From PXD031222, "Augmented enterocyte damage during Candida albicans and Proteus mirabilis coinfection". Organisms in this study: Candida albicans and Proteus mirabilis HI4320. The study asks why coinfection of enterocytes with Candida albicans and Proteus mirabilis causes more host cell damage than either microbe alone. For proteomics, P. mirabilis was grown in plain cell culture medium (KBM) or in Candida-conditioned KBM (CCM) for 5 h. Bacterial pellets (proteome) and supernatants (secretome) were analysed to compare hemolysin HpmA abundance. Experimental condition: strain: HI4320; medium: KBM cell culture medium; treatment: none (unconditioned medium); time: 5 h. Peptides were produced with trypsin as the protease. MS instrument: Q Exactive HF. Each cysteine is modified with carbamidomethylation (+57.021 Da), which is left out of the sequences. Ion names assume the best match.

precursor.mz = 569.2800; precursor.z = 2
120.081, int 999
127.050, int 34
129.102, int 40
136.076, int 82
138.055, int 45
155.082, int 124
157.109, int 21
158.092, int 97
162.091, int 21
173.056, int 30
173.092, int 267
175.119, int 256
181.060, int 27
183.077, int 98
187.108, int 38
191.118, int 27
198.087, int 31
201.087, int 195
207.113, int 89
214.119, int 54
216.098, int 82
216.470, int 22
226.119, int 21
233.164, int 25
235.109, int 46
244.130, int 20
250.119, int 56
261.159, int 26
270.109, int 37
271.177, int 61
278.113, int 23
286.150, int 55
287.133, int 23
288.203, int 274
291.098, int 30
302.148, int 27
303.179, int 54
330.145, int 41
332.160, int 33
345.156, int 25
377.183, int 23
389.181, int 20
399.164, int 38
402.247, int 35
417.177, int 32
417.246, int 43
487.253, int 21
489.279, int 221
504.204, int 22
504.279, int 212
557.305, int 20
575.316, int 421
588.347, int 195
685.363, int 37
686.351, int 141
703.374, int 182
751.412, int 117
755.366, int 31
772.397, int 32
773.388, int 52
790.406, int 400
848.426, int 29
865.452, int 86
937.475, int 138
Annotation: 120.08 -> Imm-F; 575.32 -> y5; 790.41 -> y7; 288.20 -> y2; 173.09 -> a2; 175.12 -> y1; 504.28 -> y4; 201.09 -> b2; 703.37 -> y6; 686.35 -> y6-NH3; 937.48 -> y8; 183.08 -> b2-H2O; 158.09 -> y1-NH3; 207.11 -> internal FS-CO; 216.10 -> internal SQ; 271.18 -> y2-NH3; 773.39 -> y7-NH3; 235.11 -> internal FS; 417.25 -> y3; 330.15 -> b3-H2O; 685.36 -> y6-H2O; 772.40 -> y7-H2O; 417.18 -> b4-H2O; 198.09 -> internal SQ-H2O; 157.11 -> y1-H2O; 487.25 -> y4-NH3; 557.31 -> y5-H2O
Sequence: EAFSQASELR
Confidence in the match: 0.99
Formula: C48H76N14O18
Share of listed intensity explained: 70%
Backbone bonds with an ion: 8 of 9
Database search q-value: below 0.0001
From protein: Aspartate--tRNA ligase (aspS, B4ETP3)
Protein positions: 55-64
Precursor neutral mass: 1136.545 Da
Residues the ladder does not order: E1-A2
Apparently also in the isolation window: GDVNYVSVGAR (2+), giving 173.06 -> b2; 303.18 -> y3; 402.25 -> y4; 489.28 -> y5; 588.35 -> y6; 751.41 -> y7; 865.45 -> y8